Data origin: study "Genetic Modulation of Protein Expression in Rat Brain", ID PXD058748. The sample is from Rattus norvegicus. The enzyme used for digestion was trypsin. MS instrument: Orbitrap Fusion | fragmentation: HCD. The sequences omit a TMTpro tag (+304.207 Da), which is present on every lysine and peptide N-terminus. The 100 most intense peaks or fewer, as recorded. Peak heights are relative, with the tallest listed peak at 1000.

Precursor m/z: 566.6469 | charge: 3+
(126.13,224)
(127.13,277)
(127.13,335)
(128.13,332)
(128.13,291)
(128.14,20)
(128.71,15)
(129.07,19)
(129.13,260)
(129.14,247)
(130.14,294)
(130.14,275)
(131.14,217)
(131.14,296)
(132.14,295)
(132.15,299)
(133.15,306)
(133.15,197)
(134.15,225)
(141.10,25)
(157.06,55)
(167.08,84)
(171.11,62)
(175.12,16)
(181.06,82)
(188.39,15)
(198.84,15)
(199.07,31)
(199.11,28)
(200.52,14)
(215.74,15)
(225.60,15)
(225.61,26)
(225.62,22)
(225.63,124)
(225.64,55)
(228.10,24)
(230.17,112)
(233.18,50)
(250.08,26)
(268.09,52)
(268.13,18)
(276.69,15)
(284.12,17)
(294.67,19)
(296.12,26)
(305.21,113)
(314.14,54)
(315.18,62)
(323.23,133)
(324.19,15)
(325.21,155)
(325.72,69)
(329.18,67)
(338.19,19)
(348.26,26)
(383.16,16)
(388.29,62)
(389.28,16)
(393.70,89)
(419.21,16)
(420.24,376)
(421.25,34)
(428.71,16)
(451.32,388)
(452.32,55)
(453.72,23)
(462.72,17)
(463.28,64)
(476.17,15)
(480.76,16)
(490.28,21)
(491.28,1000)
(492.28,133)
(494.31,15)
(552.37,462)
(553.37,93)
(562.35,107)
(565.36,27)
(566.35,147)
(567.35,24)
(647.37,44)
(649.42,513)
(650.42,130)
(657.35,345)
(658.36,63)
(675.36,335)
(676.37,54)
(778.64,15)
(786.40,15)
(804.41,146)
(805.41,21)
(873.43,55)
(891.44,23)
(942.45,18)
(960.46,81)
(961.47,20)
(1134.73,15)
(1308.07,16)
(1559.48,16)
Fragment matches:
451.32: y1 +K
552.37: y2 +T
276.69: y2++
649.42: y3 +P
325.21: y3++
420.24: b1 +D
491.28: b2 +A
675.36: b4 +PS
804.41: b5 +E
891.44: b6 +S
657.35: b4-H2O
786.40: b5-H2O
873.43: b6-H2O
960.46: b7-H2O
463.28: a2
647.37: a4
171.11: internal PT-CO
199.11: internal PT
296.12: internal PSE-H2O
314.14: internal PSE
305.21: whole tag
126.13: reporter ion
127.13: reporter ion
127.13: reporter ion
128.13: reporter ion
128.13: reporter ion
128.14: reporter ion
129.13: reporter ion
129.14: reporter ion
130.14: reporter ion
130.14: reporter ion
131.14: reporter ion
131.14: reporter ion
132.14: reporter ion
132.15: reporter ion
133.15: reporter ion
133.15: reporter ion
134.15: reporter ion
325.72: y3++ 13C
421.25: b1 13C
452.32: y1 13C
492.28: b2 13C
553.37: y2 13C
650.42: y3 13C
658.36: b4-H2O 13C
676.37: b4 13C
805.41: b5 13C
961.47: b7-H2O 13C
Possible identities:
* DAPSESSAPTK - 0.99
Chemical formula: C60[13C]14H122N14[15N]4O26
Calculated monoisotopic mass: 1696.9129 Da
Error: +3.5 ppm
Intensity explained: 83%
From protein: PDZ domain-containing protein 8 (Pdzd8, D3ZXY2)
Protein positions: 658-668
Taxon: Rattus norvegicus